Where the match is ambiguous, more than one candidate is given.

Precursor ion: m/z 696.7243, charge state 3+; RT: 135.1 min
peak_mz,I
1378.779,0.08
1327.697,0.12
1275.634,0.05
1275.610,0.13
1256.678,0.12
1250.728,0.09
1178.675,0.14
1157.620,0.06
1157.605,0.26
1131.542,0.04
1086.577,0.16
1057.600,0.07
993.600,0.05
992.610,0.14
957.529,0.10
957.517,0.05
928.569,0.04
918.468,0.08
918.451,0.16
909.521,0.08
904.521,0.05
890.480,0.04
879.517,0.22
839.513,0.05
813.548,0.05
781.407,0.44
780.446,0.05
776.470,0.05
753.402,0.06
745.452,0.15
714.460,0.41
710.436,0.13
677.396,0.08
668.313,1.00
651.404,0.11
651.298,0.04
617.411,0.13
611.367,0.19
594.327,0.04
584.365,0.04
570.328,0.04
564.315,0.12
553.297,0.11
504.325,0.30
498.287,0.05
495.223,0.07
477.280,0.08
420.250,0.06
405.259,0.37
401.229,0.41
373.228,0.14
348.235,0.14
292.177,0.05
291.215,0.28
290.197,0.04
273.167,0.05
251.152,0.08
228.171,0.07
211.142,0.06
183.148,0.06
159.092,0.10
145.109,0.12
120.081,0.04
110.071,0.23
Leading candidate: (+144.10)-FFNDIHIEDVPLVGGK(+144.10)
Conf.: near certain
Mods: an iTRAQ 4-plex tag on the N-terminus and an iTRAQ 4-plex tag on K16 | Molecular formula: C92[13C]6H150N22[15N]2O26 | Explained intensity: 51% | Measured neutral mass: 2087.151 Da | Order not fixed by the main ion series: F2-N3
Peak assignments: imm(H) (110.071); imm(F) (120.081); tag ion (145.109); internal-PL-CO (183.148); internal-PL (211.142); y1 (291.215); b1 (292.177); y2 (348.235); y3 (405.259); internal-HIED (495.223); y4 (504.325); b3 (553.297); y5 (617.411); b4-NH3 (651.298); b4 (668.313); y6 (714.460); a5 (753.402); b5 (781.407); b6 (918.451); y8 (928.569); y9 (1057.600); b9 (1275.610)
Another precursor seems to contribute: (+144.10)-AGQPLVQAWIVEFGK(+144.10)R (3+), giving b2 (273.167); b3 (401.229); y4 (651.404); b6 (710.436); y5 (780.446); y6 (879.517); b8 (909.521); y8 (1178.675)

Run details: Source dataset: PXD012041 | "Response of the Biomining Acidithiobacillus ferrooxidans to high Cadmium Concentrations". The sample was taken from Acidithiobacillus ferrooxidans ATCC 53993. Recorded for this sample: strain: ATCC 53993; material: cells; itraq mix: control (114), adapted to 100 mM CdSO4 (115), 60 min shock in 75 mM CdSO4 (116). The sample was digested using trypsin. The data come from TripleTOF 5600.